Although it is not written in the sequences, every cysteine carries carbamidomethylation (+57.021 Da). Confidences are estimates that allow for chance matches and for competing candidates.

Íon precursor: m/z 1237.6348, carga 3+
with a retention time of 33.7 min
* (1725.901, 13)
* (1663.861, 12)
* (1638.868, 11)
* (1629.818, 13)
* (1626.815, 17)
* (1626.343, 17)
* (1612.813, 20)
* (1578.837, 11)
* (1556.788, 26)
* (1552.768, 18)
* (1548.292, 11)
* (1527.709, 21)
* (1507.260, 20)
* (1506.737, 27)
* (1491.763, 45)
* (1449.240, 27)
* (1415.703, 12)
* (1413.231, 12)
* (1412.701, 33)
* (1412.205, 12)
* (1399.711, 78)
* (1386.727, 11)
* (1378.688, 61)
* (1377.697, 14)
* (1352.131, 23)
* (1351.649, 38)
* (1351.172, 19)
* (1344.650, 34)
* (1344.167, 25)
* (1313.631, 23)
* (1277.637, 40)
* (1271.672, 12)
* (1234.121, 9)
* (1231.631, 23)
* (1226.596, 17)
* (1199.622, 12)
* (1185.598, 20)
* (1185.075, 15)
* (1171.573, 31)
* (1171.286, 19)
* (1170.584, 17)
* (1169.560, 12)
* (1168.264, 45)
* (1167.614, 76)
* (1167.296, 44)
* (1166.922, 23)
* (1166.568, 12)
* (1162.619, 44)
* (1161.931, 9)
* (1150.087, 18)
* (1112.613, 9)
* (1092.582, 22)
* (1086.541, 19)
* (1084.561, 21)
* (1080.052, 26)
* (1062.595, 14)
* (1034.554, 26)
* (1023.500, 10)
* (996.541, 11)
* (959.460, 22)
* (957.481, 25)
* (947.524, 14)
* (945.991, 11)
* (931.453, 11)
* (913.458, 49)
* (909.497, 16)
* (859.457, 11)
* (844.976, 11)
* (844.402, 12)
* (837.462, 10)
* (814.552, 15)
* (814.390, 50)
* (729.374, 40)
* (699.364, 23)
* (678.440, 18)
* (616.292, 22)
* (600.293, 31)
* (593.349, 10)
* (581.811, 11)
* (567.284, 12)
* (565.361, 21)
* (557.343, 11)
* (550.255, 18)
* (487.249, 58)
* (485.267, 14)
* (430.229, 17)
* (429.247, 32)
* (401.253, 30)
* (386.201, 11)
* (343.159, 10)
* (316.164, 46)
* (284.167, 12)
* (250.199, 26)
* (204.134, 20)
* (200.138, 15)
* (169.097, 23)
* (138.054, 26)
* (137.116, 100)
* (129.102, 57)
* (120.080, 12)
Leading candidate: AKGEVDVDVPKLEGDLKGPHVDVSGPDIDIEGPEGK (confidence 0.99)
Elemental formula: C161H260N42O58 | Precursor error: +3.7 ppm | Protein: Neuroblast differentiation-associated protein AHNAK (AHNAK, Q09666) | Measured neutral mass: 3709.883 Da | Residues the ladder does not order: A1-K2, G3-E4, K11-D15, G18-V21, P26-D27, P33-E34, G35-K36
Interpreted peaks: {"b3-18^2+": 120.080, "y1-18": 129.102, "b2": 200.138, "y2": 204.134, "b4": 386.201, "y4": 430.229, "b5": 485.267, "y5": 487.249, "b6": 600.293, "y6": 616.292, "b7": 699.364, "y7": 729.374, "b8": 814.390, "y8": 844.402, "b9": 913.458, "y9": 957.481, "y19^2+": 959.460, "y20^2+": 1023.500, "y21^2+": 1080.052, "b21^2+": 1092.582, "b22^2+": 1150.087, "y11": 1169.560, "b23^2+": 1199.622, "y12": 1226.596, "parent-18^3+": 1231.631, "b24-18^2+": 1234.121, "b25^2+": 1271.672, "y13": 1313.631, "y26^2+": 1351.172, "b27^2+": 1377.697, "y27^2+": 1399.711, "y14": 1412.701, "y28^2+": 1449.240, "b29^2+": 1491.763, "y29^2+": 1506.737, "y15": 1527.709, "b30^2+": 1548.292, "b15": 1552.768, "b31^2+": 1612.813}

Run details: Sample origin: Homo sapiens. Experimental condition: material: primary proximal tubular epithelial cells; method: SILAC spike-in (heavy reference), Q Exactive. The data were collected using HCD fragmentation.